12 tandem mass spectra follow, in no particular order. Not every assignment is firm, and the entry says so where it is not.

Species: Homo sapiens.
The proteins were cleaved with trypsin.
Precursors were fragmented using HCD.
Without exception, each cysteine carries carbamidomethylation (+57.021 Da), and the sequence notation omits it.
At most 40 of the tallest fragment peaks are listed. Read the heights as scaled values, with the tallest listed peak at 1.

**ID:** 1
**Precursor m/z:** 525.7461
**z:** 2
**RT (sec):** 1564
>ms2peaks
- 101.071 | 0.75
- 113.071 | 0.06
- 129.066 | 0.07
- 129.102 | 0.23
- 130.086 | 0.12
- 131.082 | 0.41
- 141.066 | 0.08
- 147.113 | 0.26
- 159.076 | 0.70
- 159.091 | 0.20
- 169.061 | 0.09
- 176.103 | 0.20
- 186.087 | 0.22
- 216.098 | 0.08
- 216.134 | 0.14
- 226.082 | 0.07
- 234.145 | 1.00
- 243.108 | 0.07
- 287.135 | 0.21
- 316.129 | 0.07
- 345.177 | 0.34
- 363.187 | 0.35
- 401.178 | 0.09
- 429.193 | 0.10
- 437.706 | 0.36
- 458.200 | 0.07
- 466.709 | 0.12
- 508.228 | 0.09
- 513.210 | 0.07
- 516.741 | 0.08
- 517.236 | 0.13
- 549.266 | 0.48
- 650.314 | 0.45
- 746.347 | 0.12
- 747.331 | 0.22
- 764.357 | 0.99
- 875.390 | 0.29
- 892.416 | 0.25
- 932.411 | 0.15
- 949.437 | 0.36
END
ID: TGQNTWESK
Probability correct: 0.99
Could also be: none
Mods: none
Matched intensity: 92%
Protein match: Protein-L-isoaspartate O-methyltransferase domain-containing protein 1 (PCMTD1, Q96MG8)
Residues: 201-209
Organism: Homo sapiens
Residues the ladder does not order: none
Fragment annotation: 147.11 (y1) | 234.15 (y2) | 363.19 (y3) | 549.27 (y4) | 650.31 (y5) | 764.36 (y6) | 892.42 (y7) | 949.44 (y8) | 159.08 (b2) | 287.14 (b3) | 401.18 (b4) | 129.10 (y1-H2O) | 130.09 (y1-NH3) | 216.13 (y2-H2O) | 345.18 (y3-H2O) | 746.35 (y6-H2O) | 747.33 (y6-NH3) | 875.39 (y7-NH3) | 437.71 (y7-H2O(2+)) | 932.41 (y8-NH3) | 466.71 (y8-NH3(2+)) | 141.07 (b2-H2O) | 131.08 (a2) | 516.74 (p-H2O(2+)) | 517.24 (p-NH3(2+)) | 186.09 (int GQ) | 216.10 (int NT) | 243.11 (int QN) | 316.13 (int WE) | 101.07 (Q immonium) | 159.09 (W immonium)

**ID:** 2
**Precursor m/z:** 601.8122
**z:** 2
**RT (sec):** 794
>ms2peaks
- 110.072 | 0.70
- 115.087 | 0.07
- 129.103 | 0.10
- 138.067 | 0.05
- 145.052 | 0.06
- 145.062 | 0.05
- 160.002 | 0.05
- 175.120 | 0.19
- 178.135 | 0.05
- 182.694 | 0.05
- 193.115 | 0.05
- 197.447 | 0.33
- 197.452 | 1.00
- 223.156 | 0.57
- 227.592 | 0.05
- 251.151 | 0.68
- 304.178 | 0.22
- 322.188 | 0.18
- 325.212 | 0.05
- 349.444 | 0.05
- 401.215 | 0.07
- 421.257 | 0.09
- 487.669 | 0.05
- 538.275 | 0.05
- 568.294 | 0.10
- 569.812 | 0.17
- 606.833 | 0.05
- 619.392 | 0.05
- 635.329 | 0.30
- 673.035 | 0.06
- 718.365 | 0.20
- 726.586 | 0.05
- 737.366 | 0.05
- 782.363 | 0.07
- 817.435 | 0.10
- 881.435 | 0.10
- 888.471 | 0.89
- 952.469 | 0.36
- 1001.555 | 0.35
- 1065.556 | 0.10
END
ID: HLAVM[+15.9949]PHPER
Probability correct: 0.99
Could also be: none
Mods: oxidation on M5
Matched intensity: 70%
Protein match: Phosphoribosylformylglycinamidine synthase (PFAS, O15067)
Residues: 1291-1300
Organism: Homo sapiens
Residues the ladder does not order: P8-E9
Fragment annotation: 175.12 (y1) | 401.22 (y3) | 538.28 (y4) | 635.33 (y5) | 782.36 (y6) | 881.44 (y7) | 952.47 (y8) | 1065.56 (y9) | 251.15 (b2) | 322.19 (b3) | 421.26 (b4) | 568.29 (b5) | 718.37 (y6-CH4SO) | 817.44 (y7-CH4SO) | 888.47 (y8-CH4SO) | 1001.56 (y9-CH4SO) | 304.18 (b3-H2O) | 223.16 (a2) | 569.81 (p-CH4SO(2+)) | 110.07 (H immonium)

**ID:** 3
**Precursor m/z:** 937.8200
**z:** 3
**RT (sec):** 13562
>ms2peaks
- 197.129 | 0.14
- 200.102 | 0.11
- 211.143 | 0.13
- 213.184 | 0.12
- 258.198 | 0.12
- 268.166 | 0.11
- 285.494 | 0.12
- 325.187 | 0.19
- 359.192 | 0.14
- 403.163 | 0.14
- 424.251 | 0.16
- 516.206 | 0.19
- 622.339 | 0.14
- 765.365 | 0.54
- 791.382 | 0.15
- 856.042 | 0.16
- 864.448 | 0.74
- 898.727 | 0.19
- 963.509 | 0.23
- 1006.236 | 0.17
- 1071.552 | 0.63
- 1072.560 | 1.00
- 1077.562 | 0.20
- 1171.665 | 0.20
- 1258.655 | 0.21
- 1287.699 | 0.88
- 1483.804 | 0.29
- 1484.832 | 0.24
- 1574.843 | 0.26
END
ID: LSDALAVEDDQVAPVPLNVVETSSSVR picked at isotope +1
Probability correct: 0.60
Could also be: none
Fragment annotation: 765.37 (y7) | 864.45 (y8) | 963.51 (y9) | 1077.56 (y10) | 1287.70 (y12) | 1483.80 (y14) | 268.17 (int VAP) | 325.19 (int PLN)

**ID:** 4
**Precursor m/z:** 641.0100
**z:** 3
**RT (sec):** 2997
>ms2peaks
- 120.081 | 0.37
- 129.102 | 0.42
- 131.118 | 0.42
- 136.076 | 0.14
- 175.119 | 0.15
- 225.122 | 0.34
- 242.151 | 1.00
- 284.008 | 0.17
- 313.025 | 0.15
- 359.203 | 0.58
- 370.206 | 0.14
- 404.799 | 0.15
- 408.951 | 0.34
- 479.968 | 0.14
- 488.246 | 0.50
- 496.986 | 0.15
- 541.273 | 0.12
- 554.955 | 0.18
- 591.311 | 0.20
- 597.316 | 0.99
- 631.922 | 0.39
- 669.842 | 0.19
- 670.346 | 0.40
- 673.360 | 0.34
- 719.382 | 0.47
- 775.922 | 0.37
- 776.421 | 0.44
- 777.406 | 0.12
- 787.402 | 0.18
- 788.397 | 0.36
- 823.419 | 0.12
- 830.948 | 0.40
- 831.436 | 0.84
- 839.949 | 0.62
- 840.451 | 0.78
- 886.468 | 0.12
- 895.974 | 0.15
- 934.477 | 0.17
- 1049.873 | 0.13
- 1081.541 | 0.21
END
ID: IQQ[+0.9840]LVKEFFNGKEPSR
Probability correct: 0.65
Could also be: IQQLVKEFFNGKEPSR picked at isotope +1 (confidence 0.30)
Protein match: Endoplasmic reticulum chaperone BiP (HSPA5, P11021)
Residues: 371-386
Organism: Homo sapiens
Fragment annotation for the first candidate: 175.12 (y1) | 359.20 (y3) | 488.25 (y4) | 673.36 (y6) | 787.40 (y7) | 934.48 (y8) | 1081.54 (y9) | 541.27 (y9(2+)) | 669.84 (y11(2+)) | 719.38 (y12(2+)) | 775.92 (y13(2+)) | 840.45 (y14(2+)) | 242.15 (b2) | 831.44 (y14-H2O(2+)) | 225.12 (b2-NH3) | 120.08 (F immonium) | 776.42 (y13(2+) 13C)

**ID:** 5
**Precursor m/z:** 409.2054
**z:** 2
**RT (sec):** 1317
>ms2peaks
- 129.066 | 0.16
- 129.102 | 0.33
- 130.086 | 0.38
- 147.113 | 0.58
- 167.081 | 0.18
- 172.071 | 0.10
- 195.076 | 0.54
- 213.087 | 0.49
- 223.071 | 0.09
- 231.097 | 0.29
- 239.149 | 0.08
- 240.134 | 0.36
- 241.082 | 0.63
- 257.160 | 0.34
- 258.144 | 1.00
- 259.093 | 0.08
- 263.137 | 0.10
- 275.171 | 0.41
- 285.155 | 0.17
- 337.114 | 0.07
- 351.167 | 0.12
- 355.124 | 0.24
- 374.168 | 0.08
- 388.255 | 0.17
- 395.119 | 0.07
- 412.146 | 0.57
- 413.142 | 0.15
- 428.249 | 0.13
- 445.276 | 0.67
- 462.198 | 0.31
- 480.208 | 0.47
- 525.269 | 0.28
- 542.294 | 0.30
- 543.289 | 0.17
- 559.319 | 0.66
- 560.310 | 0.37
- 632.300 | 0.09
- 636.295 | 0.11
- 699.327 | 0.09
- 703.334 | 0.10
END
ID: EENGLQK
Probability correct: 0.99
Could also be: none
Mods: none
Matched intensity: 61%
Protein match: BRCA1-A complex subunit RAP80 (UIMC1, Q96RL1)
Residues: 53-59
Organism: Homo sapiens
Residues the ladder does not order: none
Fragment annotation: 147.11 (y1) | 275.17 (y2) | 388.26 (y3) | 445.28 (y4) | 559.32 (y5) | 259.09 (b2) | 129.10 (y1-H2O) | 130.09 (y1-NH3) | 257.16 (y2-H2O) | 258.14 (y2-NH3) | 428.25 (y4-NH3) | 542.29 (y5-NH3) | 241.08 (b2-H2O) | 355.12 (b3-H2O) | 412.15 (b4-H2O) | 231.10 (a2) | 172.07 (int NG) | 285.16 (int NGL)

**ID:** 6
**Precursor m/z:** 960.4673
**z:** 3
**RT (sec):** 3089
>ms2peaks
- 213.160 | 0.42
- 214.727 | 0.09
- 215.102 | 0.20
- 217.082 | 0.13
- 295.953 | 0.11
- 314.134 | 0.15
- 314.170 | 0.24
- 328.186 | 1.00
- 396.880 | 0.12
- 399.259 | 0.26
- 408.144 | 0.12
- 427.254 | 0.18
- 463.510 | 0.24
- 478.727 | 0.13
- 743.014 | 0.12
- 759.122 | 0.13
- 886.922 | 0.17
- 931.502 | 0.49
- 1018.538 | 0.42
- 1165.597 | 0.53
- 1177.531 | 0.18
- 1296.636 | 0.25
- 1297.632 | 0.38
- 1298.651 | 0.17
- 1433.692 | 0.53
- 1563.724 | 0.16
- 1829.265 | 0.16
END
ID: LVDVVSEYPSEVEHMFSPSCVSLLR
Probability correct: 0.90
Could also be: none
Mods: only the fixed ones
Matched intensity: 78%
Protein match: Placenta growth factor (PGF, P49763)
Residues: 58-82
Organism: Homo sapiens
Residues the ladder does not order: L1-V2, S6-E13, P18-R25
Fragment annotation: 931.50 (y8) | 1018.54 (y9) | 1165.60 (y10) | 1296.64 (y11) | 1433.69 (y12) | 1177.53 (y20(2+)) | 213.16 (b2) | 328.19 (b3) | 427.25 (b4) | 886.92 (y15-H2O(2+)) | 399.26 (a4) | 215.10 (int VD) | 217.08 (int SE) | 314.13 (int PSE) | 314.17 (int VDV) | 1297.63 (y11 13C)

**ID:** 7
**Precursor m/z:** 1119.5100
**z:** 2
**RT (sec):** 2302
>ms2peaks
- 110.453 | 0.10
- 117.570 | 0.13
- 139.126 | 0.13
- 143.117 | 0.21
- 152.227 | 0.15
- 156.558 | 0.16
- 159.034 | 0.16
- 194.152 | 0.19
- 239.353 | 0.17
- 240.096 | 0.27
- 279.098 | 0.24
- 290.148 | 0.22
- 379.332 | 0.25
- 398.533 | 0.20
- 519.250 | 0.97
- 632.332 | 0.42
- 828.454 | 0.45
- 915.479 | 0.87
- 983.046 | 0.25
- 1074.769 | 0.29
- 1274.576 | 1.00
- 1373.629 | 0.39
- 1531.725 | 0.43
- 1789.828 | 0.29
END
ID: AVYDEQGTVDEDSPVLTQDR picked at isotope +1
Probability correct: 0.90
Could also be: none
Mods: none
Matched intensity: 66%
Protein match: DnaJ homolog subfamily C member 9 (DNAJC9, Q8WXX5)
Residues: 76-95
Organism: Homo sapiens
Residues the ladder does not order: A1-Q6, G7-T8, D10-D12, P14-V15, T17-Q18, D19-R20
Fragment annotation: 290.15 (y2) | 519.25 (y4) | 632.33 (y5) | 828.45 (y7) | 915.48 (y8) | 1274.58 (y11) | 1373.63 (y12) | 1531.73 (y14) | 143.12 (a2) | 279.10 (int YD)

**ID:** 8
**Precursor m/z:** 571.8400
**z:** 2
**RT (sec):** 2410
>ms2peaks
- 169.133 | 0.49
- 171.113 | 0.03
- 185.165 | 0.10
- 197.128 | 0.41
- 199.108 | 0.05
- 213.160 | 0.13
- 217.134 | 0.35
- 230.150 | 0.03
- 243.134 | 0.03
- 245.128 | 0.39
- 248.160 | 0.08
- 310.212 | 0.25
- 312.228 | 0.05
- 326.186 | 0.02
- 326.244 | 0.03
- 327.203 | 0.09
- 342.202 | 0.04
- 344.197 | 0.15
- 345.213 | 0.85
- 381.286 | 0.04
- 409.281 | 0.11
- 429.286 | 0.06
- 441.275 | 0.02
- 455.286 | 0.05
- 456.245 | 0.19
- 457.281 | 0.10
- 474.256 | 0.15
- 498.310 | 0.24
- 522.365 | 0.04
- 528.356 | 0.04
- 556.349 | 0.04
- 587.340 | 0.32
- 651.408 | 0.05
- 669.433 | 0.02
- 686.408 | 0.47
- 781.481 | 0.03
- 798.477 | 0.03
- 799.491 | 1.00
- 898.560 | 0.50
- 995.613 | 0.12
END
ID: FPVLVIEPTK
Probability correct: 0.99
Could also be: none
Mods: none
Matched intensity: 99%
Protein match: Mitogen-activated protein kinase kinase kinase 15 (MAP3K15, Q6ZN16)
Residues: 529-538
Organism: Homo sapiens
Residues the ladder does not order: T9-K10
Fragment annotation: 248.16 (y2) | 345.21 (y3) | 474.26 (y4) | 587.34 (y5) | 686.41 (y6) | 799.49 (y7) | 898.56 (y8) | 995.61 (y9) | 498.31 (y9(2+)) | 245.13 (b2) | 344.20 (b3) | 457.28 (b4) | 556.35 (b5) | 669.43 (b6) | 798.48 (b7) | 230.15 (y2-H2O) | 327.20 (y3-H2O) | 456.25 (y4-H2O) | 781.48 (y7-H2O) | 441.28 (y8-NH3(2+)) | 326.19 (b3-H2O) | 217.13 (a2) | 429.29 (a4) | 528.36 (a5) | 169.13 (int PV-CO) | 171.11 (int PT-CO) | 185.17 (int VL-CO) | 197.13 (int PV) | 199.11 (int PT) | 213.16 (int VL) | 243.13 (int IE) | 310.21 (int PVL) | 312.23 (int VLV) | 326.24 (int LVI) | 342.20 (int VIE) | 409.28 (int PVLV) | 455.29 (int LVIE) | 522.37 (int PVLVI) | 651.41 (int PVLVIE)

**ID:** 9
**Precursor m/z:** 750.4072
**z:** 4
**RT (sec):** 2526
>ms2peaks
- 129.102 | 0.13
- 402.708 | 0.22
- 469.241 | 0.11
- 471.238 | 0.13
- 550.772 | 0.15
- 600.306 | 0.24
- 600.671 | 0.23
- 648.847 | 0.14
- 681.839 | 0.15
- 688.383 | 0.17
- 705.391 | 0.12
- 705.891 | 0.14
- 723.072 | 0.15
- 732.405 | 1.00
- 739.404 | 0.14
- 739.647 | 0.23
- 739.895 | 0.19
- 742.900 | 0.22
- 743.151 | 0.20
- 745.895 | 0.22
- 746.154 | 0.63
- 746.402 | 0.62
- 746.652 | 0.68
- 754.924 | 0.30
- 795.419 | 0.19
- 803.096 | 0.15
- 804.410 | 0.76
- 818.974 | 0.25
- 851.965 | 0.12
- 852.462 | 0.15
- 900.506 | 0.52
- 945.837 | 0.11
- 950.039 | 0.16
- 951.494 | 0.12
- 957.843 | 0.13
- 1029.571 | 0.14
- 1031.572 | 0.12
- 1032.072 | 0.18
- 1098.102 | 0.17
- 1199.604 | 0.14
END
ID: SRKESYSVYVYKVLKQVHPDTGISSK
Probability correct: 0.90
Could also be: none
Mods: none
Matched intensity: 82%
Residues the ladder does not order: S1-V8, K15-V17, P19-D20, T21-S25
Fragment annotation: 804.41 (y8) | 402.71 (y8(2+)) | 471.24 (y9(2+)) | 648.85 (y12(2+)) | 705.39 (y13(2+)) | 754.92 (y14(2+)) | 818.97 (y15(2+)) | 900.51 (y16(2+)) | 600.67 (y16(3+)) | 950.04 (y17(2+)) | 1031.57 (y18(2+)) | 469.24 (b8(2+)) | 550.77 (b9(2+)) | 1199.60 (b10) | 600.31 (b10(2+)) | 681.84 (b11(2+)) | 795.42 (b13(2+)) | 851.97 (b14(2+)) | 1029.57 (b17(2+)) | 1098.10 (b18(2+)) | 732.41 (b18(3+)) | 803.10 (b20(3+)) | 951.49 (b25(3+)) | 129.10 (y1-H2O) | 746.15 (p-NH3(4+)) | 705.89 (y13(2+) 13C) | 746.40 (p-NH3(4+) 13C) | 746.65 (p-NH3(4+) 13C2) | 852.46 (b14(2+) 13C) | 1032.07 (y18(2+) 13C)

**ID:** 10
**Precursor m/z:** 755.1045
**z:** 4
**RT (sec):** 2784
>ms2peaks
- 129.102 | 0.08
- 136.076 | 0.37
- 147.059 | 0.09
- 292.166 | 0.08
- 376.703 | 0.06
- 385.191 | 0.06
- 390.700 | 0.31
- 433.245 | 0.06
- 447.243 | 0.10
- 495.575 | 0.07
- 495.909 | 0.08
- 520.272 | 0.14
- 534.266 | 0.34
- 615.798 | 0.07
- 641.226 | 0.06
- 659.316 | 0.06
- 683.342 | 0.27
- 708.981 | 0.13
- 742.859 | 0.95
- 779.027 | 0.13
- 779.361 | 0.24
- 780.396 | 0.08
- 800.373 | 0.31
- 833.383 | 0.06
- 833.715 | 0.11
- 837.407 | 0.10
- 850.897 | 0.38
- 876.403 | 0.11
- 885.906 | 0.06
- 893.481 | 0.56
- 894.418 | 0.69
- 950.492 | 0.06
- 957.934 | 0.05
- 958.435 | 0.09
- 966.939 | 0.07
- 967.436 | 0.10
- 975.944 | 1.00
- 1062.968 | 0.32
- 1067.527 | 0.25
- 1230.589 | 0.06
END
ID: [+43.0058]-YKVEYPIMYSTDPENGHIFNCIQR
Probability correct: 0.90
Could also be: none
Mods: carbamylation on the N-terminus
Matched intensity: 61%
Protein match: Glutathione S-transferase 3, mitochondrial (MGST3, O14880)
Residues: 36-59
Organism: Homo sapiens
Residues the ladder does not order: Y1-M8, P13-H17, F19-R24
Fragment annotation: 837.41 (y6) | 950.49 (y7) | 742.86 (y12(2+)) | 495.58 (y12(3+)) | 800.37 (y13(2+)) | 850.90 (y14(2+)) | 894.42 (y15(2+)) | 975.94 (y16(2+)) | 1067.53 (b8) | 534.27 (b8(2+)) | 1230.59 (b9) | 615.80 (b9(2+)) | 659.32 (b10(2+)) | 885.91 (y15-NH3(2+)) | 966.94 (y16-H2O(2+)) | 967.44 (y16-NH3(2+)) | 136.08 (Y immonium) | 495.91 (y12(3+) 13C)

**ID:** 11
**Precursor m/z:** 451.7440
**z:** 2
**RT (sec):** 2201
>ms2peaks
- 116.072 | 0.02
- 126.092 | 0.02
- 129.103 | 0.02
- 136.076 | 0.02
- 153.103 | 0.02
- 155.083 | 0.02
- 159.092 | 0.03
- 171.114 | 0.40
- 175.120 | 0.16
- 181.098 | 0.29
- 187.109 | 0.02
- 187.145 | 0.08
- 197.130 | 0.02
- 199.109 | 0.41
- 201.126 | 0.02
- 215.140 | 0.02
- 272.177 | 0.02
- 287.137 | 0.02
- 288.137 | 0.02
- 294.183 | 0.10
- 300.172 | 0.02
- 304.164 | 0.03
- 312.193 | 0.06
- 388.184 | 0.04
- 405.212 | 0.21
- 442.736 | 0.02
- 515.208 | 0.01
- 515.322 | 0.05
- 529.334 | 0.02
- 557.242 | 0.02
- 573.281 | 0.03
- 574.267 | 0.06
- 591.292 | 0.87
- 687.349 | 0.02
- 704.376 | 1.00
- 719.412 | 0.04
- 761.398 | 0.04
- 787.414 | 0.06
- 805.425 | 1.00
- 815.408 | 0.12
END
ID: PTIWTER
Probability correct: 0.99
Could also be: none
Mods: none
Matched intensity: 92%
Protein match: E3 ubiquitin-protein ligase UBR1 (UBR1, Q8IWV7)
Residues: 487-493
Organism: Homo sapiens
Residues the ladder does not order: none
Fragment annotation: 175.12 (y1) | 304.16 (y2) | 405.21 (y3) | 591.29 (y4) | 704.38 (y5) | 805.43 (y6) | 199.11 (b2) | 312.19 (b3) | 287.14 (y2-NH3) | 388.18 (y3-NH3) | 573.28 (y4-H2O) | 574.27 (y4-NH3) | 687.35 (y5-NH3) | 787.41 (y6-H2O) | 181.10 (b2-H2O) | 294.18 (b3-H2O) | 171.11 (a2) | 442.74 (p-H2O(2+)) | 187.15 (int TI-CO) | 197.13 (int TI-H2O) | 215.14 (int TI) | 272.18 (int IW-CO) | 288.14 (int WT) | 300.17 (int IW) | 159.09 (W immonium)

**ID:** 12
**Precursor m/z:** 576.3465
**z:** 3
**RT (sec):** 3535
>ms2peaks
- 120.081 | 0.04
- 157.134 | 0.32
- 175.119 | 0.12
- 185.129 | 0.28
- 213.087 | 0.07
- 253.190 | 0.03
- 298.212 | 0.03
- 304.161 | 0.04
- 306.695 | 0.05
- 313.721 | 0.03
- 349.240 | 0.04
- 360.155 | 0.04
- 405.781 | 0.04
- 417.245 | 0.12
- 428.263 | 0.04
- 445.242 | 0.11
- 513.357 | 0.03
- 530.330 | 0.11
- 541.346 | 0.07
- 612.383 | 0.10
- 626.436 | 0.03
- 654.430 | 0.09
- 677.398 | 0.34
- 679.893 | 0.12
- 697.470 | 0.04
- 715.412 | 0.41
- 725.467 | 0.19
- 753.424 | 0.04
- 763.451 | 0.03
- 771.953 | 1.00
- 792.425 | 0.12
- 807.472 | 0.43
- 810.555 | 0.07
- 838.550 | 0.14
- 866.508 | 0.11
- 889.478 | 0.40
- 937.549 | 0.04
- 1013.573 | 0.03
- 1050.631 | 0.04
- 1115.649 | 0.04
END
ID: LALASRLLPDFLLER
Probability correct: 0.99
Could also be: none
Mods: none
Matched intensity: 89%
Protein match: Interferon-related developmental regulator 2 (IFRD2, Q12894)
Residues: 101-115
Organism: Homo sapiens
Residues the ladder does not order: S5-R6
Fragment annotation: 175.12 (y1) | 304.16 (y2) | 417.25 (y3) | 530.33 (y4) | 677.40 (y5) | 792.43 (y6) | 889.48 (y7) | 445.24 (y7(2+)) | 1115.65 (y9) | 679.89 (y11(2+)) | 715.41 (y12(2+)) | 771.95 (y13(2+)) | 807.47 (y14(2+)) | 185.13 (b2) | 298.21 (b3) | 612.38 (b6) | 306.70 (b6(2+)) | 725.47 (b7) | 838.55 (b8) | 1050.63 (b10) | 157.13 (a2) | 697.47 (a7) | 810.56 (a8) | 213.09 (int PD) | 360.16 (int PDF) | 428.26 (int LASR) | 120.08 (F immonium)